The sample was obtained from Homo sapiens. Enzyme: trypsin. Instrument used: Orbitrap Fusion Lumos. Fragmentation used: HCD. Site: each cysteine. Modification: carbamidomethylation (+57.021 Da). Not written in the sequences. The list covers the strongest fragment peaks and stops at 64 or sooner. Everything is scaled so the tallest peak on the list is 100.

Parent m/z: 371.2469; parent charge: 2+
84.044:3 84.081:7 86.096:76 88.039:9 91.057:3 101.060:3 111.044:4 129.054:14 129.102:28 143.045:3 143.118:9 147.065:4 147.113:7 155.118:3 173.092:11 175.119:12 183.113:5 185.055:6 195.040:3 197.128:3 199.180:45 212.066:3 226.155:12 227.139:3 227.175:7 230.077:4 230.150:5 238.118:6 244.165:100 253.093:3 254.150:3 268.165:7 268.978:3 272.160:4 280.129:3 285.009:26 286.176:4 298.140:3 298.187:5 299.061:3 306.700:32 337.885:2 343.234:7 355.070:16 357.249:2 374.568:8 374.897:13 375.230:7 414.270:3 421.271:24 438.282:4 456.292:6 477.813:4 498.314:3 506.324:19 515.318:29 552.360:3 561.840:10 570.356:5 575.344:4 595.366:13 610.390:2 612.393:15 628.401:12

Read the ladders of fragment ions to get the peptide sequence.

A precursor at m/z 371.2469 with charge 2+ means a neutral mass of 740.479 Da.

y ladder, read from the C-terminal end, beginning with water plus a proton (19.018):
y1 147.113: +128.095 = K
y2 244.165: +97.052 = P
y3 343.234: +99.069 = V
y4 414.270: +71.036 = A
y5 515.318: +101.048 = T
y6 628.401: +113.083 = L/I
MH+ minus the last y ion: 113.09 = L/I

The match is the peptide IITAVPK. Its calculated mass is 740.480 Da. The mass differences alone cannot distinguish L from I.

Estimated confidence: almost certain, 99%
Peak labels: immonium K-NH3 = 84.081, immonium L/I = 86.096, y1-H2O = 129.102, y1 = 147.113, int(TA) = 173.092, int(VP) = 197.128, a2 = 199.180, y2-H2O = 226.155, y2-NH3 = 227.139, b2 = 227.175, y2 = 244.165, int(TAV-H2O) = 254.150, int(AVP) = 268.165, int(TAV) = 272.160, int(ITA) = 286.176, y3 = 343.234, y4 = 414.270, y5 = 515.318, y6-H2O = 610.390, y6 = 628.401